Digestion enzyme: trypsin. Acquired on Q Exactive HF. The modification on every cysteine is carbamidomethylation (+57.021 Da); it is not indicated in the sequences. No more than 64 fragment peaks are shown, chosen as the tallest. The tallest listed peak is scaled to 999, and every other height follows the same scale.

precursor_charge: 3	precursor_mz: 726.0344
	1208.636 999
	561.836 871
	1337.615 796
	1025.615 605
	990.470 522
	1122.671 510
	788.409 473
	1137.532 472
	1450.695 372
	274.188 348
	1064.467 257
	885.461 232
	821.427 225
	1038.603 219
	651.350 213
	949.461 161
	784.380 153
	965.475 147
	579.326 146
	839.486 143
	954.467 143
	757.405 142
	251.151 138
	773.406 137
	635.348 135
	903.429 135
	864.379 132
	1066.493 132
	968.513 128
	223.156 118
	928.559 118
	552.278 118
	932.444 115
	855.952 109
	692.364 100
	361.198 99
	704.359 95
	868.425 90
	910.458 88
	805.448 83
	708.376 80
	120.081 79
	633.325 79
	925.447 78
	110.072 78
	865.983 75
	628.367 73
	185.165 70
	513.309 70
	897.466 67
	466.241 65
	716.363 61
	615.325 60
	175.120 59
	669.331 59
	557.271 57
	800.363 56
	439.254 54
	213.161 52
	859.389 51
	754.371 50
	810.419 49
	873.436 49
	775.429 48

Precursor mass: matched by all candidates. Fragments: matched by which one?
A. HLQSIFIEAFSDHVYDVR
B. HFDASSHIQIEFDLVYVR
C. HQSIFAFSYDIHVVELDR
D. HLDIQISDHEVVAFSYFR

Best fit: A

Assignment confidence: high, 99%
Peak identities:
175.120,y1
274.188,y2
552.278,y4
651.350,y5
788.409,y6
903.429,y7
990.470,y8
1137.532,y9
1337.615,y11
1450.695,y12
251.151,b2
466.241,b4
579.326,b5
839.486,b7
968.513,b8
954.467,y16-H2O++
361.198,b3-H2O
708.376,b6-H2O
754.371,b13-H2O++
223.156,a2
110.072,H immonium
120.081,F immonium